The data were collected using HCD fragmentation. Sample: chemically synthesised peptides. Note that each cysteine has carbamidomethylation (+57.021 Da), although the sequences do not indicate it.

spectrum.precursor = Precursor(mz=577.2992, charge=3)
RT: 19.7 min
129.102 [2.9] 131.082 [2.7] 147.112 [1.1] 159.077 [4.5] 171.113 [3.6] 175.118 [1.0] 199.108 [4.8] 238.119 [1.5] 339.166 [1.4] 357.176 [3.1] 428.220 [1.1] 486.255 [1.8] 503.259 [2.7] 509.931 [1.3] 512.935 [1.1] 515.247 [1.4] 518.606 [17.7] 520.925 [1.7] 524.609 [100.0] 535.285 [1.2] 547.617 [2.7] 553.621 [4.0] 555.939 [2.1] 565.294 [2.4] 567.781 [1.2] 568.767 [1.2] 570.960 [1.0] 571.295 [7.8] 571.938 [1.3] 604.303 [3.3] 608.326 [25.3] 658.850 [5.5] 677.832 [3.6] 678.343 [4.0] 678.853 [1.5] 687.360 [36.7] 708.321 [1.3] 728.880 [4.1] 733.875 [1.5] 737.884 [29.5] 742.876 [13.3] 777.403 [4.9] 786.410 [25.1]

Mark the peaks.
| m/z | ion |
|---|---|
| 175.12 | y1+ |
| 503.26 | y5+ |
| 604.30 | y6+ |
| 608.33 | y12++ |
| 658.85 | y13++ |
| 687.36 | y14++ |
| 737.88 | y15++ |
| 786.41 | y16++ |
| 524.61 | y16+++ |
| 553.62 | y17+++ |
| 159.08 | b2+ |
| 357.18 | b4+ |
| 515.25 | b6+ |
| 428.22 | b9++ |
| 678.85 | y14-NH3++ |
| 728.88 | y15-H2O++ |
| 777.40 | y16-H2O++ |
| 238.12 | b3-H2O+ |
| 339.17 | b4-H2O+ |
| 677.83 | b15-NH3++ |
| 131.08 | a2+ |
| 571.30 | precursor-H2O+++ |
| 171.11 | PT-CO internal |
| 199.11 | PT internal |

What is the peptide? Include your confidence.
1. ASPTGTPSRASLTGSPSR (0.99)